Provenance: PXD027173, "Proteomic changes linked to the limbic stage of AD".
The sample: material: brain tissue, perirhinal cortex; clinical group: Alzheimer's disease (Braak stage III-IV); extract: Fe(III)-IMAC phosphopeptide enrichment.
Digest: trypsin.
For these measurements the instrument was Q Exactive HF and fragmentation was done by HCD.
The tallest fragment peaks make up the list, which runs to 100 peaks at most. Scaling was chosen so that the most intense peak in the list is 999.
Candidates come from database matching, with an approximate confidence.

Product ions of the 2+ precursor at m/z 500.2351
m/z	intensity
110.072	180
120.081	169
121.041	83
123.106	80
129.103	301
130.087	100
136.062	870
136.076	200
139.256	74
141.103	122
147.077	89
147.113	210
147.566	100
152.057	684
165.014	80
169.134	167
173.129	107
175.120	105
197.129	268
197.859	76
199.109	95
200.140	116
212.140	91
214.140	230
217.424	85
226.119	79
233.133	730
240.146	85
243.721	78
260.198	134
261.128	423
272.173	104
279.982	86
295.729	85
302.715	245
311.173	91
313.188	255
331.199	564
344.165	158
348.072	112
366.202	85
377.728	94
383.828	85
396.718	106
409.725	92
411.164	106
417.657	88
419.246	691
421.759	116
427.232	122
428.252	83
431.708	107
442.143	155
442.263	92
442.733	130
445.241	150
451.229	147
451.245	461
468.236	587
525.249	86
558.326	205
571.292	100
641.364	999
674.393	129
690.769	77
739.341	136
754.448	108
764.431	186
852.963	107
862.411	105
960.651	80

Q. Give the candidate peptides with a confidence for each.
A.
#1 M(+15.99)LT(+79.97)INPSK 0.99

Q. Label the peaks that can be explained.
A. y1 147.11 | y3 331.20 | y4 445.24 | y5 558.33 | y6 739.34 | b2 261.13 | b3 442.14 | y1-H2O 129.10 | y1-NH3 130.09 | y3-H2O 313.19 | y4-H2O 427.23 | y6-H3PO4 641.36 | y7-H3PO4 754.45 | y7-H3PO4++ 377.73 | b2-CH4SO 197.13 | b3-H3PO4 344.17 | b5-H3PO4 571.29 | a2 233.13 | prec-H3PO4++ 451.25 | prec-CH4SO++ 468.24

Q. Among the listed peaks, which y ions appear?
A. y1, y3, y4, y5 and y6.

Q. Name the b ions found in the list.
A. b2 and b3.